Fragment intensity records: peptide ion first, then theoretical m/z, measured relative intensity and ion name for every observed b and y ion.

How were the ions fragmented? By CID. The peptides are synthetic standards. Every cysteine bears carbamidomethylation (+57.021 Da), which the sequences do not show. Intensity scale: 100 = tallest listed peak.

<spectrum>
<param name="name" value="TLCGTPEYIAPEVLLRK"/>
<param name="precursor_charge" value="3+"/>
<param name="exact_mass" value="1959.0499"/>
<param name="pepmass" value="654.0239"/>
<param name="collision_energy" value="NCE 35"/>
<mz>215.139 265.195 303.214 375.170 379.250 416.298 427.777 432.191 463.295 519.837 529.382 533.239 601.369 628.450 665.890 714.417 759.334 764.940 793.451 854.546 873.466 907.479 922.398 925.583 930.008 1038.667 1106.519 1201.730 1332.614 1427.826 1528.873</mz>
<intensity>5 1 1 2 1 1 1 1 1 1 1 1 1 1 1 21 1 5 35 1 100 1 1 1 1 1 1 1 1 1 1</intensity>
<ann>"b2" "y4 2+" "y2" "b3" "y6 2+" "y3" "y7 2+" "b4" "y8 2+" "y9 2+" "y4" "b5" "y10 2+" "y5" "y11 2+" "y12 2+" "b7" "y13 2+" "y14 2+" "y7" "y15 2+" "b16 2+" "b8" "y8" "y16 2+" "y9" "b10" "y10" "b12" "y12" "y13"</ann>
</spectrum>

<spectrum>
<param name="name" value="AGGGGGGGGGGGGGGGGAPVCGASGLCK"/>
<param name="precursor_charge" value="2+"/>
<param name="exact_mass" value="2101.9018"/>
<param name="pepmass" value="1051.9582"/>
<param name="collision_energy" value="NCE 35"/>
<mz>300.130 307.143 357.152 414.173 420.228 471.195 477.249 528.216 564.281 585.238 635.318 642.259 674.311 692.340 699.281 731.332 756.302 788.354 813.323 816.865 845.375 852.370 870.345 873.886 902.397 927.366 930.907 951.439 959.418 984.388 987.929 1016.440 1048.491 1055.425 1119.529 1152.478 1176.550 1233.571 1251.546 1290.593 1347.614 1404.636 1411.577 1461.657 1468.598 1518.679 1539.635 1575.700 1626.667 1632.722 1683.689 1689.743 1796.773 1803.786 1860.807 1956.804</mz>
<intensity>1 4 3 1 3 1 13 4 31 2 6 3 1 28 1 1 3 1 4 2 5 100 4 6 27 8 16 12 14 7 11 14 1 3 16 1 18 37 38 18 21 14 15 14 4 14 19 7 8 7 2 6 8 1 1 3</intensity>
<ann>"b5" "y2" "b6" "b7" "y3" "b8" "y4" "b9" "y5" "b10" "y6" "b11" "y15 2+" "y7" "b12" "y17 2+" "b13" "y19 2+" "b14" "y20 2+" "y21 2+" "y8" "b15" "y22 2+" "y23 2+" "b16" "y24 2+" "y9" "y25 2+" "b17" "y26 2+" "y27 2+" "y10" "b18" "y11" "b19" "y12" "y13" "b20" "y14" "y15" "y16" "b21" "y17" "b22" "y18" "b23" "y19" "b24" "y20" "b25" "y21" "b26" "y23" "y24" "b27"</ann>
</spectrum>

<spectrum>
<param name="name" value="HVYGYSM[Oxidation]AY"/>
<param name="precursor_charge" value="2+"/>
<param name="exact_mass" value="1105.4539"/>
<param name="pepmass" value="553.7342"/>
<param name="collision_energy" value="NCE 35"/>
<mz>182.081 229.113 237.135 253.118 354.161 400.154 400.198 427.679 457.219 463.197 487.186 620.283 650.249 707.271 707.315 854.350 870.334 925.387 969.402</mz>
<intensity>32 1 2 25 1 10 10 24 3 85 35 44 1 13 13 57 2 100 1</intensity>
<ann>"y1" "b4 2+" "b2" "y2" "b6 2+" "y3" "b3" "b7 2+" "b4" "b8 2+" "y4" "b5" "y5" "y6" "b6" "b7" "y7" "b8" "y8"</ann>
</spectrum>

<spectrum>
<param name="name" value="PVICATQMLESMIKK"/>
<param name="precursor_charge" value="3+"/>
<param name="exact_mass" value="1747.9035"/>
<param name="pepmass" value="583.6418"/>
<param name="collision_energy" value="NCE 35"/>
<mz>197.128 260.170 275.208 303.686 310.213 368.207 388.292 424.749 470.243 490.269 519.332 541.280 554.299 606.364 640.341 642.328 720.356 735.407 770.387 776.898 801.906 826.433 848.491 901.427 979.531 1014.511 1107.590 1143.554 1208.638 1230.586 1279.675 1474.710</mz>
<intensity>6 1 1 1 3 1 2 2 6 3 5 3 2 8 9 1 21 10 11 100 1 16 5 6 4 1 1 1 1 1 1 1</intensity>
<ann>"b2" "y4 2+" "y2" "y5 2+" "b3" "y6 2+" "y3" "y7 2+" "b4" "y8 2+" "y4" "b5" "y9 2+" "y5" "y11 2+" "b6" "y12 2+" "y6" "b7" "y13 2+" "b14 2+" "y14 2+" "y7" "b8" "y8" "b9" "y9" "b10" "y10" "b11" "y11" "b13"</ann>
</spectrum>

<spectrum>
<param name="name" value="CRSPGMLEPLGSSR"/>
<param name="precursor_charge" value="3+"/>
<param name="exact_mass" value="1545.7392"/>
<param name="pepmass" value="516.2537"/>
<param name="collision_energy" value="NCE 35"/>
<mz>159.073 175.095 175.119 251.116 260.148 262.151 279.626 308.674 317.139 345.147 349.183 373.196 401.689 404.171 406.204 429.738 466.210 501.224 519.289 558.245 571.278 599.789 616.341 643.305 686.821 689.286 745.384 802.370 858.468 931.412 989.508 1028.465 1143.583</mz>
<intensity>1 1 1 1 1 2 1 74 1 1 3 5 27 2 19 3 100 3 1 1 12 5 80 3 1 10 12 9 1 29 1 1 1</intensity>
<ann>"b2 2+" "y3 2+" "y1" "b4 2+" "y5 2+" "y2" "b5 2+" "y6 2+" "b2" "b6 2+" "y3" "y7 2+" "b7 2+" "b3" "y4" "y8 2+" "b8 2+" "b4" "y5" "b5" "b10 2+" "b11 2+" "y6" "b12 2+" "b13 2+" "b6" "y7" "b7" "y8" "b8" "y9" "b9" "y11"</ann>
</spectrum>

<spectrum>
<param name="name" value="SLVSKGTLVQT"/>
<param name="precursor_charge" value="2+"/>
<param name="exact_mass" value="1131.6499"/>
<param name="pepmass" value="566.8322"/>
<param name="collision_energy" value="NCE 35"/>
<mz>201.123 248.124 258.163 300.192 337.198 347.193 387.224 417.240 443.274 460.277 466.774 507.303 515.319 523.316 561.324 572.340 618.346 673.388 746.441 786.472 833.473 885.540 932.541 1013.599 1045.625</mz>
<intensity>13 20 1 12 1 11 5 1 9 8 34 100 13 1 1 1 11 10 6 29 34 65 30 6 1</intensity>
<ann>"b2" "y2" "b5 2+" "b3" "b7 2+" "y3" "b4" "y8 2+" "b9 2+" "y4" "y9 2+" "b10 2+" "b5" "y10 2+" "y5" "b6" "y6" "b7" "y7" "b8" "y8" "b9" "y9" "b10" "y10"</ann>
</spectrum>

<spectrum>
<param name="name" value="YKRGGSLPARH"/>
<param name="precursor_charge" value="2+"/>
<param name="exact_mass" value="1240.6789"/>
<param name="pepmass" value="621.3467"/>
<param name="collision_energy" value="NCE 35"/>
<mz>292.166 312.178 340.696 430.243 448.267 480.268 505.288 543.812 562.310 593.352 737.405 762.426 794.427 930.516 1086.617</mz>
<intensity>4 2 1 1 7 4 3 100 1 5 2 13 10 8 4</intensity>
<ann>"b2" "y2" "y6 2+" "b8 2+" "b3" "y4" "b4" "b10 2+" "b5" "y5" "y7" "b7" "y8" "b9" "b10"</ann>
</spectrum>

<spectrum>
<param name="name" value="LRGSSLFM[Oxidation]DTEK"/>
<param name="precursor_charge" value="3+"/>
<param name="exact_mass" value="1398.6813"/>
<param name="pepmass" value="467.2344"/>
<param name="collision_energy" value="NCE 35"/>
<mz>147.113 207.627 246.619 251.143 270.192 276.155 307.685 320.136 327.214 377.203 381.219 393.671 414.246 450.213 454.737 492.230 501.278 512.250 537.245 562.774 565.755 614.362 627.295 639.265 643.806 761.430 786.334 899.418</mz>
<intensity>4 1 1 2 1 6 27 19 1 4 45 100 3 13 47 25 17 7 5 8 2 69 23 77 28 12 70 1</intensity>
<ann>"y1" "b4 2+" "y4 2+" "b5 2+" "b2" "y2" "b6 2+" "y5 2+" "b3" "y3" "b7 2+" "y6 2+" "b4" "y7 2+" "b8 2+" "y4" "b5" "b9 2+" "y9 2+" "b10 2+" "y10 2+" "b6" "b11 2+" "y5" "y11 2+" "b7" "y6" "y7"</ann>
</spectrum>

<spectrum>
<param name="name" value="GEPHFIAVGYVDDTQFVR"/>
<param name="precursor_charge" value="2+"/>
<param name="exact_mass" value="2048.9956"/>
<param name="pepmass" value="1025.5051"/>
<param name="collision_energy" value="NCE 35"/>
<mz>421.183 421.256 536.267 549.314 568.251 571.777 585.801 600.288 643.314 649.822 650.362 681.336 685.341 700.828 752.373 765.389 815.381 815.417 851.441 880.416 883.947 888.915 908.462 932.473 938.449 979.484 996.994 1071.526 1142.548 1170.594 1199.569 1285.621 1298.638 1369.675 1400.648 1482.759 1501.696 1629.754 1629.827 1766.886 1776.823 1863.939 1875.891</mz>
<intensity>5 5 1 2 14 1 1 1 1 1 20 20 1 3 21 14 2 2 49 17 2 2 15 100 1 15 2 11 19 9 90 8 33 52 8 28 1 17 17 2 1 1 3</intensity>
<ann>"b4" "y3" "b10 2+" "y4" "b5" "y9 2+" "b11 2+" "y10 2+" "b12 2+" "y11 2+" "y5" "b6" "y12 2+" "b13 2+" "b7" "y6" "b15 2+" "y14 2+" "b8" "y7" "y15 2+" "b16 2+" "b9" "y16 2+" "b17 2+" "y8" "y17 2+" "b10" "y9" "b11" "y10" "b12" "y11" "y12" "b13" "y13" "b14" "b15" "y14" "y15" "b16" "y16" "b17"</ann>
</spectrum>